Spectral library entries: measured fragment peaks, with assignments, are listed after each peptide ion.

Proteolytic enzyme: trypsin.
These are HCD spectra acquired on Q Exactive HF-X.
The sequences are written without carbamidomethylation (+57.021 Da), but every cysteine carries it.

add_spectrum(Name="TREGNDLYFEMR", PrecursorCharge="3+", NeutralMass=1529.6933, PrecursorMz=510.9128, mz=np.array([101.073,110.073,120.083,129.104,130.088,133.088,136.078,143.120,147.115,173.131,175.122,177.115,185.168,199.183,201.126,204.138,207.115,213.163,217.136,227.179,235.111,239.154,240.138,245.132,266.165,272.128,283.149,284.176,289.135,294.185,306.164,328.150,337.155,364.168,367.204,371.187,391.239,415.260,424.225,435.207,492.203,523.295,550.319,558.270,558.832,582.278,591.290,601.319,618.370,638.324,673.300,693.407,695.346,709.398,726.438,731.457,745.344,786.382,794.415,860.500,907.504,949.446,971.541,988.561]), y=np.array([0.04,0.08,0.15,0.43,0.09,0.35,0.45,0.04,0.16,0.06,0.11,0.09,0.09,1.00,0.05,0.09,0.04,0.05,0.03,0.57,0.03,0.05,0.06,0.04,0.04,0.04,0.04,0.10,0.03,0.06,0.19,0.04,0.07,0.04,0.08,0.04,0.24,0.05,0.18,0.13,0.04,0.19,0.12,0.05,0.60,0.36,0.04,0.03,0.04,0.07,0.56,0.04,0.50,0.06,0.07,0.05,0.37,0.16,0.89,0.13,0.11,0.03,0.07,0.14]), ann=["","","immonium F","","","","immonium Y","","","","y1","","","","","","","","","","","","","","","","","","y2-17","","y2","b6-18^2","b6^2","y5-18^2","","","","","","y3","","","","b5","","y4","","","","","b6","","","","","","y5","b7","","","","b8","",""])
How sure: 0.99

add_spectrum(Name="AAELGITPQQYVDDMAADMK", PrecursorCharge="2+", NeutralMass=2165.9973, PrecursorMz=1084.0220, mz=np.array([115.088,143.084,147.115,171.115,201.090,215.142,226.122,242.153,272.127,272.163,278.157,300.159,313.191,314.174,329.150,340.190,353.186,354.182,357.217,367.241,371.197,385.212,385.252,393.186,395.235,396.231,397.214,414.241,424.226,442.236,453.276,456.291,464.225,466.273,484.283,498.262,510.299,517.247,525.274,527.327,535.261,537.314,543.285,555.321,611.350,616.316,628.374,638.360,656.371,666.304,731.347,756.339,781.331,806.864,846.371,896.360,995.430,1158.496,1234.519,1269.531,1286.557,1511.674,1612.720,1782.832]), y=np.array([0.10,0.30,0.08,0.06,0.08,0.09,0.12,0.06,0.60,0.16,0.25,0.07,0.08,0.10,0.13,0.11,0.10,0.15,0.07,0.11,0.10,0.11,0.09,0.12,0.07,0.06,0.09,0.23,0.12,0.75,0.08,0.06,0.14,0.09,0.08,0.06,0.12,0.08,0.27,0.25,0.13,0.06,0.27,0.28,0.06,0.07,0.08,0.16,0.29,0.16,0.06,0.31,0.17,0.20,0.07,0.21,0.17,0.20,0.15,0.07,0.09,1.00,0.40,0.08]), ann=["a2","b2","y1","internal-LG","internal-AE","internal-IT","internal-PQ","","b3","internal-GIT","y2","internal-ELG","","internal-AEL","","","","internal-PQQ","a4","","internal-AELG","b4","internal-LGIT","y3","","","","a5","b5-18","b5","","","y4","","","","","y5-18","","a6","y5","b6-18","","b6","","internal-PQQYV","a7","b7-18","b7","y6","internal-PQQYVD","y13^2","y7","y14^2","","y8","y9","y10","","y11-17","y11","y13","y14","y16"])
How sure: 0.99

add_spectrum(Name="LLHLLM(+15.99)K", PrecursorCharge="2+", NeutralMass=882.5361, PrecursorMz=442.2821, mz=np.array([110.073,120.083,129.104,130.088,136.078,141.068,147.115,159.079,159.093,169.136,175.122,180.105,185.167,187.074,197.131,199.183,201.126,203.106,213.090,214.121,215.143,223.159,229.122,231.101,242.117,242.190,245.080,246.185,251.154,260.200,270.112,288.123,296.201,297.197,311.701,328.119,329.194,346.129,357.219,357.752,364.239,367.083,374.246,385.739,407.237,415.267,438.279,455.305,470.783,473.315,479.789,514.187,520.324,521.313,530.314,559.327,593.388,601.412,621.394,622.397,623.341,657.384,714.496,829.525]), y=np.array([0.20,0.11,0.71,0.22,0.11,0.14,0.36,1.00,0.05,0.11,0.07,0.13,0.06,0.37,0.24,0.19,0.10,0.27,0.06,0.05,0.06,0.05,0.07,0.19,0.08,0.06,0.06,0.28,0.10,0.11,0.10,0.09,0.15,0.11,0.05,0.05,0.23,0.25,0.06,0.28,0.12,0.06,0.19,0.06,0.07,0.13,0.06,0.07,0.13,0.34,0.14,0.06,0.06,0.06,0.36,0.05,0.07,0.30,0.07,0.14,0.12,0.10,0.14,0.24]), ann=["immonium H","","y1-18","y1-17","","","y1","","","","","","","","","a2","","","","","","","","","","","","","","","","","","y5-64^2","","","y5^2","","","","b3","","","y6^2","y3","","","","","","","","y4","","","","y5-64","","","","","y5","",""])
How sure: 0.95

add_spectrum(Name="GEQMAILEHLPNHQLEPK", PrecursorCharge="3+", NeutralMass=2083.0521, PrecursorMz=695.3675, mz=np.array([101.073,102.057,110.073,120.083,125.073,129.104,136.078,141.068,147.115,159.079,175.121,183.079,187.074,201.090,213.090,221.095,226.158,244.169,251.153,256.148,258.112,284.142,292.134,297.124,315.134,322.192,355.202,380.199,493.284,517.214,524.253,539.271,553.792,564.325,606.835,611.323,627.343,627.673,653.298,671.357,674.343,677.413,687.842,698.373,719.358,727.901,758.394,766.384,784.445,819.960,829.431,857.443,865.455,885.485,941.005,943.476,962.518,980.477,1014.517,1075.603,1077.537,1101.547,1106.574,1212.659]), y=np.array([0.67,0.14,0.18,0.12,0.10,0.15,0.22,0.33,0.13,0.56,0.17,0.12,0.62,0.09,0.12,0.22,0.20,1.00,0.11,0.22,0.11,0.23,0.09,0.26,0.77,0.24,0.14,0.21,0.13,0.10,0.10,0.21,0.13,0.11,0.18,0.14,0.15,0.20,0.17,0.09,0.12,0.12,0.09,0.10,0.23,0.28,0.22,0.35,0.24,0.41,0.18,0.15,0.17,0.30,0.16,0.25,0.77,0.10,0.12,0.16,0.49,0.16,0.37,0.14]), ann=["immonium Q","immonium E","immonium H","","","y1-18","","","y1","a2","","","b2","","","","y2-18","y2","internal-HL","","internal-EQ","","","b3-18","b3","","y3-18","internal-LEH","internal-ILEH","b5","","","","","y10^2","","","","","y11^2","","","","","internal-PNHQLE","y12^2","","","y13^2","y14^2","","","","y15^2","y16-17^2","","y8","","","y9","","","","y10"])
How sure: 0.99

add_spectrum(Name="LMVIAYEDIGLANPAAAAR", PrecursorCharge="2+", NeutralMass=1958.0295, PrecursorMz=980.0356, mz=np.array([129.104,133.088,136.078,147.115,175.121,186.090,201.127,228.137,245.135,273.123,284.200,318.181,344.205,358.214,386.209,390.204,405.215,407.232,415.243,445.284,454.275,471.301,499.297,518.301,536.279,556.327,598.339,607.318,628.342,631.391,670.376,699.379,705.405,706.389,741.412,851.477,854.498,868.523,869.523,870.514,888.513,911.518,935.463,942.488,962.545,963.532,1016.553,1017.553,1024.609,1139.631,1145.595,1146.599,1258.684,1259.688,1260.675,1268.678,1329.720,1330.725,1431.737,1441.735,1458.762,1459.764,1502.785,1572.851]), y=np.array([0.22,0.38,0.14,0.18,0.15,0.14,0.15,0.19,0.47,0.80,0.29,0.22,0.47,0.50,0.91,0.13,1.00,0.24,0.23,0.21,0.18,0.14,0.22,0.33,0.28,0.34,0.29,0.57,0.15,0.19,0.30,0.18,0.15,0.23,0.43,0.22,0.22,0.49,0.49,0.13,0.14,0.76,0.13,0.13,0.20,0.17,0.21,0.27,0.18,0.30,0.33,0.50,0.21,0.35,0.15,0.31,0.19,0.43,0.33,0.14,0.23,0.72,0.30,0.29]), ann=["","","immonium Y","","y1","","","","b2","","internal-VIA","","b3","","","","","","internal-MVIA","","","","","","","y6","","","","","y7","","","","y8","","y9","","","","","y10","b8","","","","","","y11","y12","","","","","","y13","","","y14","","","","y15",""])
How sure: 0.99